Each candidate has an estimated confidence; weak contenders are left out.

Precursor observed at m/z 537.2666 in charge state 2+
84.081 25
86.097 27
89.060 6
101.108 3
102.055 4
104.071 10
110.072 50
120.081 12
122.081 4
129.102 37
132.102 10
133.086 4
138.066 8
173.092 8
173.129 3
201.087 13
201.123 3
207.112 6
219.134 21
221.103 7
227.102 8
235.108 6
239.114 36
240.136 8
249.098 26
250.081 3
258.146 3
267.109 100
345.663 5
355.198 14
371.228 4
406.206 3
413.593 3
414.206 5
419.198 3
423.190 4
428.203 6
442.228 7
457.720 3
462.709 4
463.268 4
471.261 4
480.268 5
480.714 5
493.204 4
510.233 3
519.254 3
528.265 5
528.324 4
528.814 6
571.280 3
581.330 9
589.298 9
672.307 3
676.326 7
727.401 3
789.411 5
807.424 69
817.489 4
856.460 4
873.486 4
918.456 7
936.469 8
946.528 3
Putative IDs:
1. HEPEKSFSL (prob. 99%)
Modifications: none
Monoisotopic mass: 1072.5189 Da
Cleavages seen: 5 of 8
Protein's organism: Homo sapiens
Neutral mass: 1072.519 Da
Residues the ladder does not order: P3-E4, K5-F7
Peak assignments: {"267.109": "b2", "807.424": "y7", "110.072": "Imm-H", "239.114": "a2", "86.097": "Imm-L/I", "249.098": "b2-H2O", "84.081": "Imm-K-NH3", "219.134": "y2", "355.198": "internal-PEK", "120.081": "Imm-F", "132.102": "y1", "589.298": "internal-PEKSF", "581.330": "y5", "227.102": "internal-EP", "240.136": "internal-EK-H2O", "936.469": "y8", "442.228": "internal-PEKS", "918.456": "y8-H2O", "676.326": "internal-PEKSFS", "428.203": "b7^2", "207.112": "internal-SF-CO", "235.108": "internal-SF", "789.411": "y7-H2O", "345.663": "b6-H2O^2", "528.265": "parent-H2O^2", "102.055": "Imm-E", "493.204": "b4", "462.709": "b8-H2O^2", "201.123": "y2-H2O", "258.146": "internal-EK", "101.108": "Imm-K", "419.198": "b7-H2O^2"}

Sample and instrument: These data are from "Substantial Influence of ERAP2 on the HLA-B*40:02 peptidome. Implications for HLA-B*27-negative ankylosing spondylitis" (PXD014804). The biological material was derived from Homo sapiens. Sample conditions: strain: HMy2.C1R transfected with HLA-B*40:02; material: B lymphoblastoid cells; extract: HLA class I-bound peptides (W6/32 immunoaffinity, acid elution). No digest: the peptides were measured without adding a protease. Mass spectrometer Q Exactive, fragmentation HCD.